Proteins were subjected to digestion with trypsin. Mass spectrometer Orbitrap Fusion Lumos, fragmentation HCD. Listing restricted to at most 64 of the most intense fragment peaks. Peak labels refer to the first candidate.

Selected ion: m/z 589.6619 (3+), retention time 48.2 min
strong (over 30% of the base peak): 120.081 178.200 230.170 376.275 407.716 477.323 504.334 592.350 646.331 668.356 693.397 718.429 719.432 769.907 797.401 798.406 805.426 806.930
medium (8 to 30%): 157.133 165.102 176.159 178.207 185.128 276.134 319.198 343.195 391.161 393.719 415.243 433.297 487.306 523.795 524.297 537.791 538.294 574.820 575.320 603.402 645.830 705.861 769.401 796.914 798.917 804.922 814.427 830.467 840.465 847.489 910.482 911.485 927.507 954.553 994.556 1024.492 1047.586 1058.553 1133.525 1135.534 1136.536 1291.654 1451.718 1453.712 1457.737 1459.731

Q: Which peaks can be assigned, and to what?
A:
y1+ +K[TMT6plex]	376.275
y2+ +T	477.323
y3+ +D	592.350
y4+ +T	693.397
y5+ +F	840.465
b4++	343.195
b5+ +E	814.427
b5++	407.716
b6+ +L	927.507
b7++ +F	537.791
b9++ +TD	645.830
y3-NH3+	575.320
b4-NH3+	668.356
b5-NH3+	797.401
b6-NH3+	910.482
immonium F	120.081
cleaved tag	230.170
b7++ M+1	538.294
b5-NH3+ M+1	798.406

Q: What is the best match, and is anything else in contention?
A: {"[TMT6plex]-PSRDELFTDTK[TMT6plex]": 0.99}

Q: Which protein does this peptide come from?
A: Carnitine O-palmitoyltransferase 2, mitochondrial (Cpt2, P52825), residues 229 to 239.

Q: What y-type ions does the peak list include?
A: y1, y2, y3, y4 and y5.